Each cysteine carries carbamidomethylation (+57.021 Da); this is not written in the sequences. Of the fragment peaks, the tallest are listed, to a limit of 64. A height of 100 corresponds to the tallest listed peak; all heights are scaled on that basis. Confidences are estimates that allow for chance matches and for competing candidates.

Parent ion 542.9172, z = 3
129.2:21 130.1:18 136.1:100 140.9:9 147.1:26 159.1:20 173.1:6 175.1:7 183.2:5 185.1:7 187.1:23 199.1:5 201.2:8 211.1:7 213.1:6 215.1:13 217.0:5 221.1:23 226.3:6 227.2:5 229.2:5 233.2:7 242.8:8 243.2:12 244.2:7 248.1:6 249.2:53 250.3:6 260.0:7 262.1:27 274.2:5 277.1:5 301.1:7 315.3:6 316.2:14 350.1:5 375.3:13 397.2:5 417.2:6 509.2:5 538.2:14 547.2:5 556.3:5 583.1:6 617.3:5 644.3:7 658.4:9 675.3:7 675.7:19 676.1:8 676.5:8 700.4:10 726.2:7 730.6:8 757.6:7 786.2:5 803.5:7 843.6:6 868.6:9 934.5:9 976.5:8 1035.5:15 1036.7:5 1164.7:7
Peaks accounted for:
- y1 +K, 147.1
- y2 +D, 262.1
- y3 +L, 375.3
- y4 +Y, 538.2
- y6 +QH, 803.5
- y7 +M, 934.5
- y8 +T, 1035.5
- y9 +E, 1164.7
- y9²⁺, 583.1
- y11²⁺ +GE, 675.7
- y12²⁺ +Y, 757.6
- b2 +IY, 277.1
- y1-H2O, 129.2
- y5-NH3, 658.4
- b3-H2O, 316.2
- a2, 249.2
- immonium Y, 136.1
- y8 isotope, 1036.7
Sequence: IYGEETMQHYLDK
Reliability: confident, 99%
Not ruled out: none in contention
Mods: none; Elemental formula: C72H107N17O24S; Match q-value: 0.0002; From protein: Calmodulin (AB1Y20_022751, A0AB34JJV4); Position in protein: 163-175; Taxon: Prymnesium parvum; Neutral mass: 1625.730 Da

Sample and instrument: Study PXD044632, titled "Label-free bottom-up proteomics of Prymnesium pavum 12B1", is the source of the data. Sample organism: Prymnesium parvum. The sample: strain: 12B1; material: lyophilized cell pellet; extract: tryptic peptides (urea/SDS lysate). Enzyme: trypsin. Spectra were recorded on Orbitrap Fusion using HCD fragmentation. MS2 resolution: low (0.5 m/z tolerance).